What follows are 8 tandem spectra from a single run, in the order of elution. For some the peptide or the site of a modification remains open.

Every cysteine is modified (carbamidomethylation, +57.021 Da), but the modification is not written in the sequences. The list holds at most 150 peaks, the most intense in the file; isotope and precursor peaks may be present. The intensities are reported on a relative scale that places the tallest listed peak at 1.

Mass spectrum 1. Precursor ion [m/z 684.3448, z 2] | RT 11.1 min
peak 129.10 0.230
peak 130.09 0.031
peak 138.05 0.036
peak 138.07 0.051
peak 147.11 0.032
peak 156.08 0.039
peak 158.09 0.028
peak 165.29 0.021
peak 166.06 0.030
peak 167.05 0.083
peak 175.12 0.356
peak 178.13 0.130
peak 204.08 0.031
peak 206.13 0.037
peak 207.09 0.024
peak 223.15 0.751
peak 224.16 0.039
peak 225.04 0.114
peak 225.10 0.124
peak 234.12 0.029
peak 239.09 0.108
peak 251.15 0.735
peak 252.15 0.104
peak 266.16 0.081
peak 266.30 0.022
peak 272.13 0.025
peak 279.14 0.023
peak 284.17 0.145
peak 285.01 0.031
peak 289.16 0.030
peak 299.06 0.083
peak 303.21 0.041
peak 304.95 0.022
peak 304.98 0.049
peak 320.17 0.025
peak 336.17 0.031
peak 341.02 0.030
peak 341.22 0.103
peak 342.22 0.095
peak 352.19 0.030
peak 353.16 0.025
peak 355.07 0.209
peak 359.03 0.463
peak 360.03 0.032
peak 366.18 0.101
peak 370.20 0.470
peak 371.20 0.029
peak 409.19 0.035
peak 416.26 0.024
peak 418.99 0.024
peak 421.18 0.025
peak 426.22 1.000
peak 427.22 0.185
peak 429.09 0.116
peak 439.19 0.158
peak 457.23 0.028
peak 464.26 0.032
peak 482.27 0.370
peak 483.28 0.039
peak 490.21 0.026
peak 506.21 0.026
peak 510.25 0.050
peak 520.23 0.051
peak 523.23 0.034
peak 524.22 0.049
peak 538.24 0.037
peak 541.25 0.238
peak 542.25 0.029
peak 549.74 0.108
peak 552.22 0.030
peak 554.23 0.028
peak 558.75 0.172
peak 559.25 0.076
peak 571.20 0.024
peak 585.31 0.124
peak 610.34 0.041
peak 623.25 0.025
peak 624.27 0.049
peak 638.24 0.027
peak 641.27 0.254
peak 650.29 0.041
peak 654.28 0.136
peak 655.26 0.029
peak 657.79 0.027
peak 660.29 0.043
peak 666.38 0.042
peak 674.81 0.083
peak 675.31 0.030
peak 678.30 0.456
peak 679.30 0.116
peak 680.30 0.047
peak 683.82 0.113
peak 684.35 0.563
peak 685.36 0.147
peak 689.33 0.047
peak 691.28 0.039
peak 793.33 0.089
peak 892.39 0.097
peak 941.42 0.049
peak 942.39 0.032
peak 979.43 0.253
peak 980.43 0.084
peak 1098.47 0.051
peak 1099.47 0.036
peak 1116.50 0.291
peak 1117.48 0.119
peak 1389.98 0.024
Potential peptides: no reliable match

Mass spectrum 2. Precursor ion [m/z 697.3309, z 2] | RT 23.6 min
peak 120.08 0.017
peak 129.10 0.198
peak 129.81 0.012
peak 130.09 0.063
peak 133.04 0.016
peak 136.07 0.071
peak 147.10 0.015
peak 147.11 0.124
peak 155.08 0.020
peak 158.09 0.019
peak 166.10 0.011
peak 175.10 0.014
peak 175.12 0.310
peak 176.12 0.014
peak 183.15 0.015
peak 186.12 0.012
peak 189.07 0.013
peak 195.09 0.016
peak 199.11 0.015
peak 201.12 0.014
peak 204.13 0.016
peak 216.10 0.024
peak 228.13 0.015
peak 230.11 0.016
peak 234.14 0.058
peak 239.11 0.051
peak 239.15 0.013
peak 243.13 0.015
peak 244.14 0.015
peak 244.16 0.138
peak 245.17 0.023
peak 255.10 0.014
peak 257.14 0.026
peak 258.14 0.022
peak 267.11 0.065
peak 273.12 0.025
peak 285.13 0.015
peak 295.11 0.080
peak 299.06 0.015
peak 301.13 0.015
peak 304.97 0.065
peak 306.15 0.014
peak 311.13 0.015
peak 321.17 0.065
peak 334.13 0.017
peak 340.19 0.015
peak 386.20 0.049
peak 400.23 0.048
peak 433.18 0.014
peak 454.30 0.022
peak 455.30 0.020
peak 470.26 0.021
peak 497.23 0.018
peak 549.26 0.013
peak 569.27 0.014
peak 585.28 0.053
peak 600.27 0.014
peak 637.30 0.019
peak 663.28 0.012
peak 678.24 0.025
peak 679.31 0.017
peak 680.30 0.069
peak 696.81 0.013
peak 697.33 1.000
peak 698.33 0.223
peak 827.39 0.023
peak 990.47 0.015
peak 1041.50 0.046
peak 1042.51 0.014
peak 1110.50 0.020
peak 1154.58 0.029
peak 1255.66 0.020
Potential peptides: unassigned

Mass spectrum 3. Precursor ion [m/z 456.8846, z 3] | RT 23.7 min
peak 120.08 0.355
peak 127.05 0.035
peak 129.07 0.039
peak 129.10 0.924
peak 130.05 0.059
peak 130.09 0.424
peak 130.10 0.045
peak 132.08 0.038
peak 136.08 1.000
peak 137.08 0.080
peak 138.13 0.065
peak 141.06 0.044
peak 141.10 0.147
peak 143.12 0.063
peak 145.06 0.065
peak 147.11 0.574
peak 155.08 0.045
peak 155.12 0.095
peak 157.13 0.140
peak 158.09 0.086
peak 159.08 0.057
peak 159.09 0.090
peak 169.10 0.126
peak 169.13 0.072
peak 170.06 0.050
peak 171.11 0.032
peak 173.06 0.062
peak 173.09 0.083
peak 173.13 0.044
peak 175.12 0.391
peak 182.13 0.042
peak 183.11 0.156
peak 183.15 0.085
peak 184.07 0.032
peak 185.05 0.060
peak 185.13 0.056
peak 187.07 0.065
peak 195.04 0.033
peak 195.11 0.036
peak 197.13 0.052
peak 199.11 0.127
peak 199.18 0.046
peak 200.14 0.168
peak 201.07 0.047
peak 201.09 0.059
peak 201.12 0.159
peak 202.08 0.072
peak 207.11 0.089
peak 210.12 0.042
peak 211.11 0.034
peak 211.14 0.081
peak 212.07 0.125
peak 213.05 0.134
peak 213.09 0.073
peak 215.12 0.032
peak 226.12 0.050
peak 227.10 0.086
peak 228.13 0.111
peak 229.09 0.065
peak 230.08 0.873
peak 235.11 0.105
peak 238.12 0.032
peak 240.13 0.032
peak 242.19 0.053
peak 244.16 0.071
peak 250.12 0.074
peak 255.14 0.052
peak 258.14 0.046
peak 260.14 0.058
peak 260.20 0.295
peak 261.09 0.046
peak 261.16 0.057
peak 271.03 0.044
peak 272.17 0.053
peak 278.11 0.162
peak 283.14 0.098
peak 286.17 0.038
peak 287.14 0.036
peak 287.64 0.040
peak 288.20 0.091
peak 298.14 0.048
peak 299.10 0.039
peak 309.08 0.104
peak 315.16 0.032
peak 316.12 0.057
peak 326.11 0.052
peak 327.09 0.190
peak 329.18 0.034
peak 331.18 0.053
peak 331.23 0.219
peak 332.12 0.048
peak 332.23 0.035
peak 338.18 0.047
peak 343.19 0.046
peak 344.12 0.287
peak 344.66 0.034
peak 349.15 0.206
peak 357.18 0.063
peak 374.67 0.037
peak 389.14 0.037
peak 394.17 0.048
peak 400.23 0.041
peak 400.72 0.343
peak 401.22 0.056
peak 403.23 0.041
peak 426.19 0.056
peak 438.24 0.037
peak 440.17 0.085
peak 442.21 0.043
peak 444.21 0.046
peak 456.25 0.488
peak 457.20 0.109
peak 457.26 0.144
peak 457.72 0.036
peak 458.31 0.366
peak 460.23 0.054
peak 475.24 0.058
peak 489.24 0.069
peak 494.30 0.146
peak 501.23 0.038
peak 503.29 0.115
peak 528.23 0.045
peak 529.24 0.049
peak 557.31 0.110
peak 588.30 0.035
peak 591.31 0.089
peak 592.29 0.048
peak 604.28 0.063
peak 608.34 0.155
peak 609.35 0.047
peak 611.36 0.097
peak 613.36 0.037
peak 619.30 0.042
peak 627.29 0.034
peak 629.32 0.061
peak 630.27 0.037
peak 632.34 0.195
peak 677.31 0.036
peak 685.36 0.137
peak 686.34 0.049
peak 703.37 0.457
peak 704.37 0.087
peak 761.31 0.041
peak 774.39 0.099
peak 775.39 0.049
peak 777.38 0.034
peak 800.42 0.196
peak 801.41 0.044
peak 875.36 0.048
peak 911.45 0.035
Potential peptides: {"MKAEDGENYAIK": "99%"}
Annotated peaks:
136.08 immonium Y
129.10 y1-H2O
147.11 y1
130.09 y1-NH3
260.20 y2
331.23 y3
349.15 internal-NYA
608.34 y5
494.30 y4
591.31 y5-NH3
137.08 immonium Y iso1
260.14 b2
460.23 b4
242.19 y2-H2O
331.18 b3
875.36 b8
609.35 y5 iso1
444.21 internal-KAED
130.10 y1-H2O iso1
442.21 b4-H2O
619.30 y11++
761.31 b7
332.23 y3 iso1
329.18 internal-KAE
777.38 y7-NH3
Probably co-isolated: YFDGSGGNNHAVEHYR (4+, m/z 456.45): y1 175.12, y2 338.18, y3 475.24, y4 604.28, y6 774.39, y7 911.45

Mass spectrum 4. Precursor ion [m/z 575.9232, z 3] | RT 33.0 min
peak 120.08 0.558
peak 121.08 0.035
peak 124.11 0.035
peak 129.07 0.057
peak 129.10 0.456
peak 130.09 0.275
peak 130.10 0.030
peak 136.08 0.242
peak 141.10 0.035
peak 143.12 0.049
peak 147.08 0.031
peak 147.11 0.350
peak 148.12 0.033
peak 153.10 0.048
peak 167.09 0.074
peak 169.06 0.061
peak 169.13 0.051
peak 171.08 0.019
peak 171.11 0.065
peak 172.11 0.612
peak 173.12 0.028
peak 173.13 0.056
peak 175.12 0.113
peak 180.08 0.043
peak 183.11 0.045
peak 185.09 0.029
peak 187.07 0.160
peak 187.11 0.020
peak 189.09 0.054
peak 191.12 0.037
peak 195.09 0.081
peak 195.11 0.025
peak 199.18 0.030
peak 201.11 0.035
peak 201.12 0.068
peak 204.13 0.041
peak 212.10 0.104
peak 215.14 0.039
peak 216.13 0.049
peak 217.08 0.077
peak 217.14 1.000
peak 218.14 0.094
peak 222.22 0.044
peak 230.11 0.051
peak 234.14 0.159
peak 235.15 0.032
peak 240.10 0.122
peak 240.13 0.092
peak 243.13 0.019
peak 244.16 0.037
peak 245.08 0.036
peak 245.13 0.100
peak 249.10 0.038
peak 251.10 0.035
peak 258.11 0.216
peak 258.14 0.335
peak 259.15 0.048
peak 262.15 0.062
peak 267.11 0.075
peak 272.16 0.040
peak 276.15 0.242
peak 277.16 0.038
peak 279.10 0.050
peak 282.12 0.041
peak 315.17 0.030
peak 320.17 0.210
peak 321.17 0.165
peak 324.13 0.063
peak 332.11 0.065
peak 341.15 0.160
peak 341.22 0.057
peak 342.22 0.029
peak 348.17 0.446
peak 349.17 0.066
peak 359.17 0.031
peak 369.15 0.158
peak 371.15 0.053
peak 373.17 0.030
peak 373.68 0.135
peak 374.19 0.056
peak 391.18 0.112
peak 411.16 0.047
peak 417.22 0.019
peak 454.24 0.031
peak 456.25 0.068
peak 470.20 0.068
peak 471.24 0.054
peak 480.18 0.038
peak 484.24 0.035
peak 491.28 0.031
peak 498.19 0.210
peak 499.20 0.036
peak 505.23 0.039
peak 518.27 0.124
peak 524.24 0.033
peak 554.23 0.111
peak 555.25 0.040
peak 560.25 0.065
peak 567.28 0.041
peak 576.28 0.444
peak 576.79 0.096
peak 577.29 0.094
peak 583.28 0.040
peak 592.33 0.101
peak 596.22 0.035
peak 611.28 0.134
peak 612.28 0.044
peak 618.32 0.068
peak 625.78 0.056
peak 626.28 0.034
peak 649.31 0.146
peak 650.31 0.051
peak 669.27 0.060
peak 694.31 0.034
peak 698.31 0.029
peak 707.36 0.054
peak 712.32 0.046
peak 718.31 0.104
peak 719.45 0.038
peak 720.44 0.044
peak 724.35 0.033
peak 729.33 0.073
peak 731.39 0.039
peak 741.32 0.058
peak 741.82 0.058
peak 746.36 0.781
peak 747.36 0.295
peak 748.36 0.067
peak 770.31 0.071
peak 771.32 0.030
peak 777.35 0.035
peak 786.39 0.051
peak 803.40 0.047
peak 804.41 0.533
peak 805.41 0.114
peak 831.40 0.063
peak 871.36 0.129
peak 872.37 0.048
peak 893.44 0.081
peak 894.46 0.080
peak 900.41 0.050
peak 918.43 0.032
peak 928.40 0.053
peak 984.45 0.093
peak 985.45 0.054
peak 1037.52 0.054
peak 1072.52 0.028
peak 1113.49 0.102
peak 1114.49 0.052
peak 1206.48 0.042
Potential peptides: {"MISSGHELTTDYDEK": "99%"}
Annotated peaks:
217.14 a2
129.10 y1-H2O
147.11 y1
258.14 y2-H2O
130.09 y1-NH3
136.08 immonium Y
276.15 y2
369.15 internal-SSGH
871.36 y7
391.18 y3
1113.49 y9
245.13 b2
218.14 a2 iso1
984.45 y8
324.13 internal-GHE
669.27 y5
741.82 y13++ iso1
741.32 y13++
625.78 y10++
985.45 y8 iso1
1114.49 y9 iso1
872.37 y7 iso1
259.15 y2-H2O iso1
411.16 internal-SGHE
282.12 internal-SGH
277.16 y2 iso1
626.28 y10++ iso1
148.12 y1 iso1
130.10 y1-H2O iso1
373.17 y3-H2O

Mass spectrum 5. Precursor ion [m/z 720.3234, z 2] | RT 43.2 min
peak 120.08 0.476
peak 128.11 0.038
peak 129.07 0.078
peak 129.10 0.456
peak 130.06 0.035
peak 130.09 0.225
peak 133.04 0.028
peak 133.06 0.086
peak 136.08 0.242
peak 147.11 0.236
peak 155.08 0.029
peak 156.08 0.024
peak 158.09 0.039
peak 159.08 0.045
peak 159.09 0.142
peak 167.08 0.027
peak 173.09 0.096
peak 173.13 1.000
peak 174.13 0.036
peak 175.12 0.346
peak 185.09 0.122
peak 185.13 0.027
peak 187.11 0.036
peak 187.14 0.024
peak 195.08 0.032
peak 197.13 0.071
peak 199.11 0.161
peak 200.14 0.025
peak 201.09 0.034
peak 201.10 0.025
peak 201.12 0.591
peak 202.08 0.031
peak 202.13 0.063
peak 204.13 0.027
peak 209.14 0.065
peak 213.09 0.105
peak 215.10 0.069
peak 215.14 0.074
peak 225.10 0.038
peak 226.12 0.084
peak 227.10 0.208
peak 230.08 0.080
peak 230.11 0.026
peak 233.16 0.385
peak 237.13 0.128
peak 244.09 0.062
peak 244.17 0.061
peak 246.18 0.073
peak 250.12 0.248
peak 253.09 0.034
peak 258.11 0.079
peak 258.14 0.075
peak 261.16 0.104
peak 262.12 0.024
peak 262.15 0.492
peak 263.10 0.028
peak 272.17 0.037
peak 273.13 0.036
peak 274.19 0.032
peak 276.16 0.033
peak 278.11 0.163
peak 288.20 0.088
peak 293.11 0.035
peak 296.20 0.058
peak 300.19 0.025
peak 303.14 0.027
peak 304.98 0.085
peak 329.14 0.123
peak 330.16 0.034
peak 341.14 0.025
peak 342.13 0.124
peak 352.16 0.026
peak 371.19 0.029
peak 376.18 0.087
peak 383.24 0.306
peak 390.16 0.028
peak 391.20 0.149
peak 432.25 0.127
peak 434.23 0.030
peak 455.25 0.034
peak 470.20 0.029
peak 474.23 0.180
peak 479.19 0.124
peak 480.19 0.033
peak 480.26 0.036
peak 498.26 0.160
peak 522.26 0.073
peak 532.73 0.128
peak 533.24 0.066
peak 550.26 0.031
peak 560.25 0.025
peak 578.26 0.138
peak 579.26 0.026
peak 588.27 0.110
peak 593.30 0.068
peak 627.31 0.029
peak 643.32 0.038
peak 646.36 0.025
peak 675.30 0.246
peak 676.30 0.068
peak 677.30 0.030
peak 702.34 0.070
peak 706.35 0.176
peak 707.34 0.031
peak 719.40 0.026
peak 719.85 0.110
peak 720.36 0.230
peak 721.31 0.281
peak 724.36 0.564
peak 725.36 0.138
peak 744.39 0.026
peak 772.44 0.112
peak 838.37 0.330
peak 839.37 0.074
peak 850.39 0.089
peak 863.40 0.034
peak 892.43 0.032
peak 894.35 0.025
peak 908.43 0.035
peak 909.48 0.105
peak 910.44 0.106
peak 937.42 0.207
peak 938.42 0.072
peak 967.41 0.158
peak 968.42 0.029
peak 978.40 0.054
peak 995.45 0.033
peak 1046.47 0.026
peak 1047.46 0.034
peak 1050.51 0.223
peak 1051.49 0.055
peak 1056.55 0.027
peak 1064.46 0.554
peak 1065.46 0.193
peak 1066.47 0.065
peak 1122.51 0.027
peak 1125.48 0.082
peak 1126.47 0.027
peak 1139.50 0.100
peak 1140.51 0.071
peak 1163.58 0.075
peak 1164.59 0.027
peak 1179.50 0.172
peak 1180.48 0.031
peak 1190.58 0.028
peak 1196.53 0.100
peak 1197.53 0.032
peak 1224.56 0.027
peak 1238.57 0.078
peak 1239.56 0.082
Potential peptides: {"LFDPEYSNPDSR": "99%"}
Annotated peaks:
1064.46 y9
262.15 y2
120.08 immonium F
233.16 a2
175.12 y1
838.37 y7
675.30 y6
136.08 immonium Y
1065.46 y9 iso1
474.23 y4
1179.50 y10
967.41 y8
532.73 y9++
342.13 internal-DPE
588.27 y5
261.16 b2
376.18 b3
839.37 y7 iso1
676.30 y6 iso1
1066.47 y9 iso2
158.09 y1-NH3
968.42 y8 iso1
390.16 internal-PEY

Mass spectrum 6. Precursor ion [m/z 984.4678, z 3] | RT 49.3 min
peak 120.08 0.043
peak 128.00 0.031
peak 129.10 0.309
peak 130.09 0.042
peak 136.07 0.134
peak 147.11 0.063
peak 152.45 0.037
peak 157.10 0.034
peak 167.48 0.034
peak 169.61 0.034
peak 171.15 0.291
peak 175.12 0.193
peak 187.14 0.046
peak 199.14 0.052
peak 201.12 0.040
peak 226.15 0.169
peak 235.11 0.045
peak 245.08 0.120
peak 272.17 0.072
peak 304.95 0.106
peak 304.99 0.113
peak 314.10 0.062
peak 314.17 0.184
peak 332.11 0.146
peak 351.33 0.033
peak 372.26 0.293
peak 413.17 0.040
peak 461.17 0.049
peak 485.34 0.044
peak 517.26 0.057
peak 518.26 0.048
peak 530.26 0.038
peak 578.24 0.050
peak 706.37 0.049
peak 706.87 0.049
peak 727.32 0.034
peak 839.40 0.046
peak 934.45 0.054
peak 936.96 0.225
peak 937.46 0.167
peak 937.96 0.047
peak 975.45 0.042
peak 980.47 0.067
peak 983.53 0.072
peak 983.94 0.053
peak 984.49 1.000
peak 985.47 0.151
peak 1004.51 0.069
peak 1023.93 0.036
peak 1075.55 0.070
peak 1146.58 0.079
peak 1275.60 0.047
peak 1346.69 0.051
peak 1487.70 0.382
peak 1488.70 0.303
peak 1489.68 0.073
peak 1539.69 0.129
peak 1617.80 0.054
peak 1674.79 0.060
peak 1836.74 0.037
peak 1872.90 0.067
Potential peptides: {"VVDESFVDTSPTGPSSAEAASSSEELPKK": "99%"}
Annotated peaks:
129.10 y1-H2O
372.26 y3
171.15 a2
936.96 y19++
314.17 b3
937.46 y19++ iso1
332.11 internal-DES
1146.58 y11
1075.55 y10
1004.51 y9
1872.90 y19
980.47 y20++
147.11 y1
314.10 internal-DES-H2O
1674.79 y17
1617.80 y16
199.14 b2
1346.69 y13
937.96 y19++ iso2
485.34 y4
120.08 immonium F
130.09 y1-NH3
530.26 b5

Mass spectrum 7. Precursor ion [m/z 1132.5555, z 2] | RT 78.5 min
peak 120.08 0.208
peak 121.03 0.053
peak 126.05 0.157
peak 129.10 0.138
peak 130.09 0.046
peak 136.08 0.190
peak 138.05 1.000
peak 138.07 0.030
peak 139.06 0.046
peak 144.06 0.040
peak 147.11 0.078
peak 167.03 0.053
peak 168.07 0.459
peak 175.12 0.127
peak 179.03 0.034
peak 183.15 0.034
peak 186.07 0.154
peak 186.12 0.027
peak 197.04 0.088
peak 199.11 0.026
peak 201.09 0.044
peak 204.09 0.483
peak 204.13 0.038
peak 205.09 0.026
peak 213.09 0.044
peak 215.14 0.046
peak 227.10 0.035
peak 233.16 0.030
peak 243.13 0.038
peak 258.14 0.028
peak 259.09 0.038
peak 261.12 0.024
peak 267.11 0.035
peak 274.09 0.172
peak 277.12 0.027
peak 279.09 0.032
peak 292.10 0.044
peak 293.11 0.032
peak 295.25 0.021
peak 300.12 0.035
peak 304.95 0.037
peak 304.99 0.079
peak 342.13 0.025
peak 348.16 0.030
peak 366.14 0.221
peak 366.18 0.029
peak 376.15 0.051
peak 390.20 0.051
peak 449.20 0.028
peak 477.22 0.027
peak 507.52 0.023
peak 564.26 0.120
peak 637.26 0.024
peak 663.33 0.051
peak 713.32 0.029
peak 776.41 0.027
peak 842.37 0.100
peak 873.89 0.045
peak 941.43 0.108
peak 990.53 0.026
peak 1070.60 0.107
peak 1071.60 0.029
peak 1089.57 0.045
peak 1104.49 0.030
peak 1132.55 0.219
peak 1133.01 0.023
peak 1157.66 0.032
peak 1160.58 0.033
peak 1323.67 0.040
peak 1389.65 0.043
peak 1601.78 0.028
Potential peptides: {"AEFEVHEVYAVDVLVSSGEGK": "99%"}
Annotated peaks:
1132.55 precursor++
120.08 immonium F
136.08 immonium Y
129.10 y1-H2O
564.26 y6
941.43 b8
842.37 b7
147.11 y1
663.33 y7
390.20 y4
130.09 y1-NH3
1089.57 y11
201.09 b2
1323.67 y13
204.13 y2
348.16 b3
1104.49 b9
713.32 b6
1601.78 b14
449.20 internal-YAVD
186.12 y2-H2O
776.41 y8

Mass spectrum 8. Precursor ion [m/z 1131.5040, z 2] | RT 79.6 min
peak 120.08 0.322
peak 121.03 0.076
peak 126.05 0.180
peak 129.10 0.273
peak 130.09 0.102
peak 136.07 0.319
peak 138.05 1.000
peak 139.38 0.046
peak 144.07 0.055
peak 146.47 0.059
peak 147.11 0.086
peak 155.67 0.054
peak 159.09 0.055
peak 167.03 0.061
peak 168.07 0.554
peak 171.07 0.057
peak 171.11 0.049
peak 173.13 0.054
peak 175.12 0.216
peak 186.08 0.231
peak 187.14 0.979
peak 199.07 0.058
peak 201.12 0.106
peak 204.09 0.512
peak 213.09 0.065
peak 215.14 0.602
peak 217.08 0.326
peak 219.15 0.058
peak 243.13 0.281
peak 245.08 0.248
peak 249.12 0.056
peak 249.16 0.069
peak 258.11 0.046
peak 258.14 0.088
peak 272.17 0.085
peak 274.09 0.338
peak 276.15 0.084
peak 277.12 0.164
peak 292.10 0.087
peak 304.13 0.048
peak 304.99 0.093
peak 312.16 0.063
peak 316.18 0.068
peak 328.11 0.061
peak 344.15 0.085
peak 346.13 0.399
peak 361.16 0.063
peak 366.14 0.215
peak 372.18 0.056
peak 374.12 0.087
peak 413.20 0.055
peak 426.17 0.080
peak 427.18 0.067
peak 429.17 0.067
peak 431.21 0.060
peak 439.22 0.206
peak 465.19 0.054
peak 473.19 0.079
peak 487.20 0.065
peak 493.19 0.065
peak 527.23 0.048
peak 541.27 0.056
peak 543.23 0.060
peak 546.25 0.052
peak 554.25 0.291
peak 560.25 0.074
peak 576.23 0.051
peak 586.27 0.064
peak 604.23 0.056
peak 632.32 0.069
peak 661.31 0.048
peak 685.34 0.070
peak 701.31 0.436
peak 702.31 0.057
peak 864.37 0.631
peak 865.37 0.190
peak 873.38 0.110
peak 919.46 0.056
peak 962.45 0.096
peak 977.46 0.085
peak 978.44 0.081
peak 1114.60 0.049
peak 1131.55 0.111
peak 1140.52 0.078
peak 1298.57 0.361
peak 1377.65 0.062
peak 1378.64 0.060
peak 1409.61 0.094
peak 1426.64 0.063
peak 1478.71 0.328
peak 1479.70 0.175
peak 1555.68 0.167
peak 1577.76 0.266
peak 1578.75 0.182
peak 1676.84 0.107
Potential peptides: {"TITDEFEQGTYIYFDYEK": "99%"}
Annotated peaks:
187.14 a2
864.37 y6
215.14 b2
701.31 y5
346.13 internal-TDE
120.08 immonium F
136.07 immonium Y
554.25 y4
129.10 y1-H2O
439.22 y3
1555.68 y12
130.09 y1-NH3
1409.61 y11-NH3
258.14 y2-H2O
147.11 y1
977.46 y7
276.15 y2
426.17 internal-YFD
1140.52 y8
560.25 b5
316.18 b3
493.19 internal-TDEF
1426.64 y11
328.11 internal-TDE-H2O
431.21 b4
702.31 y5 iso1
413.20 b4-H2O
Probably co-isolated: IEEDVVVTDSGMELLTCVPR (2+, m/z 1131.55): y1 175.12, b2 243.13, y2 272.17, b3 372.18, b4 487.20, y5 632.32, y12 1377.65, y14 1577.76

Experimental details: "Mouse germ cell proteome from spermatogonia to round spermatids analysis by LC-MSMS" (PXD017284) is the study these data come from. The sample analysed here came from Mus musculus. Conditions of this sample: material: male germ cells; fraction: fraction 1. The proteins were cleaved with trypsin. Instrument: Q Exactive HF (fragmentation by HCD).